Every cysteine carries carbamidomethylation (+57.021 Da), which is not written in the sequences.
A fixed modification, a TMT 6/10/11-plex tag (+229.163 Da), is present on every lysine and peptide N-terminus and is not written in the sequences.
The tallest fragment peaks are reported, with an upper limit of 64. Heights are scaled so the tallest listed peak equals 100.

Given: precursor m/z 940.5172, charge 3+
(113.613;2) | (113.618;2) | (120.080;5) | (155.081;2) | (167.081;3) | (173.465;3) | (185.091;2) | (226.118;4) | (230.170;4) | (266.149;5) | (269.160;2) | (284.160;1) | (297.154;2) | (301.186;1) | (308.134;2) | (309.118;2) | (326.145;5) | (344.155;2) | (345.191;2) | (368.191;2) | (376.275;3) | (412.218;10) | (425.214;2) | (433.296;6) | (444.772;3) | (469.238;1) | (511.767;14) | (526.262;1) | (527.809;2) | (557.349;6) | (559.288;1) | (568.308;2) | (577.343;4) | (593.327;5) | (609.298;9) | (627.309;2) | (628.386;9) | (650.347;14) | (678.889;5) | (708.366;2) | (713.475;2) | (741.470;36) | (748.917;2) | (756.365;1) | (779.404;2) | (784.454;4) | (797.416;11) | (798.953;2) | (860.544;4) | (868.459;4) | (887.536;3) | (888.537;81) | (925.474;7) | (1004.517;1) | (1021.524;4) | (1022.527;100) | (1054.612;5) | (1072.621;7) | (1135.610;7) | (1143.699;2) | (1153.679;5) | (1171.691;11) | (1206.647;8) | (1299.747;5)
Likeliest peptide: VLDALFPSVQGGTVAIPGAFGCGK (high)
Modified residues: only the fixed ones | Molecular formula: C123[13C]8H209N29[15N]2O35S | Precursor mass error: -5.7 ppm | Matched intensity: 84% | Backbone bonds with an ion: 17 of 23 | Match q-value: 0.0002 | Protein's organism: Chaetomium thermophilum | Neutral mass: 2818.530 Da
What each peak is:
* 376.275 = y1 +K
* 433.296 = y2 +G
* 593.327 = y3 +C
* 650.347 = y4 +G
* 797.416 = y5 +F
* 868.459 = y6 +A
* 925.474 = y7 +G
* 1022.527 = y8 +P
* 511.767 = y8²⁺
* 1135.610 = y9 +I
* 568.308 = y9²⁺
* 1206.647 = y10 +A
* 557.349 = b3 +VLD
* 628.386 = b4 +A
* 741.470 = b5 +L
* 888.537 = b6 +F
* 1072.621 = b8 +PS
* 1171.691 = b9 +V
* 1299.747 = b10 +Q
* 1054.612 = b8-H2O
* 1153.679 = b9-H2O
* 713.475 = a5
* 860.544 = a6
* 1143.699 = a9
* 155.081 = int(PG)
* 167.081 = int(PS-H2O)
* 185.091 = int(PS)
* 226.118 = int(PGA)
* 266.149 = int(PSV-H2O)
* 284.160 = int(PSV)
* 344.155 = int(QGGT)
* 412.218 = int(PSVQ)
* 469.238 = int(PSVQG)
* 526.262 = int(PSVQGG)
* 120.080 = imm(F)
* 230.170 = cleaved tag

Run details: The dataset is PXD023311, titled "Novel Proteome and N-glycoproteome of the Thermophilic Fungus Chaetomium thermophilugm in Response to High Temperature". Species sampled: Thermochaetoides thermophila. Sample conditions: strain: CGMCC 3.17990; material: mycelium; medium: CCM medium; time: 3 days growth; temperature: 30, 50 and 55 °C mixed in one TMT set; fraction: 10. The peptides result from digestion with trypsin. MS instrument: Q Exactive Plus | fragmentation: HCD.